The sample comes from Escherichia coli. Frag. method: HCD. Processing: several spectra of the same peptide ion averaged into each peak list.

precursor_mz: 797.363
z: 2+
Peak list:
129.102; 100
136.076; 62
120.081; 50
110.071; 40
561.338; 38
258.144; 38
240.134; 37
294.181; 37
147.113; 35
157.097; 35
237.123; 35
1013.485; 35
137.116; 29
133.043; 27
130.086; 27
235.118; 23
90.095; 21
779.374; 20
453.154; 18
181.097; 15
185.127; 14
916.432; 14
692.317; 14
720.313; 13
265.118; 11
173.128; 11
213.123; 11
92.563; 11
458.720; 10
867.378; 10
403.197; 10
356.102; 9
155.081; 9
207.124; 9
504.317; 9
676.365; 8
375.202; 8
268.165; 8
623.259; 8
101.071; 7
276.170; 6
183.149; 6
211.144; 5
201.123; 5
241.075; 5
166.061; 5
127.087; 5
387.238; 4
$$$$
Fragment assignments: 147.11 -> y1+ +K, 294.18 -> y2+ +F, 504.32 -> y4+ +PL, 561.34 -> y5+ +G, 676.37 -> y6+ +D, 779.37 -> y7+ +C, 916.43 -> y8+ +H, 458.72 -> y8++, 1013.49 -> y9+ +P, 157.10 -> b2+ +GV, 258.14 -> b3+ +T, 130.09 -> y1-NH3+, 276.17 -> y2-H2O+, 240.13 -> b3-H2O+, 403.20 -> b4-H2O+, 129.10 -> a2+, 127.09 -> internal-GP-CO, 155.08 -> internal-GP, 173.13 -> internal-VT-CO, 183.15 -> internal-PL-CO, 201.12 -> internal-VT, 207.12 -> internal-PH-CO, 211.14 -> internal-PL, 235.12 -> internal-PH, 237.12 -> internal-TY-CO, 241.08 -> internal-HC, 265.12 -> internal-TY, 268.17 -> internal-GPL, 356.10 -> internal-HCD, 453.15 -> internal-PHCD, 110.07 -> imm(H), 120.08 -> imm(F), 133.04 -> imm(C(cam)), 136.08 -> imm(Y)
Suggested sequence: GVTYC(+57.02)PHCDGPLFK
Confidence: 99%
Modified residues: carbamidomethylation on C5; Intensity explained: 83%; Source protein: Alkyl hydroperoxide reductase subunit F (ahpF, P35340); Species: Escherichia coli; Order taken from the database: G1-V2, Y4-C5, P11-L12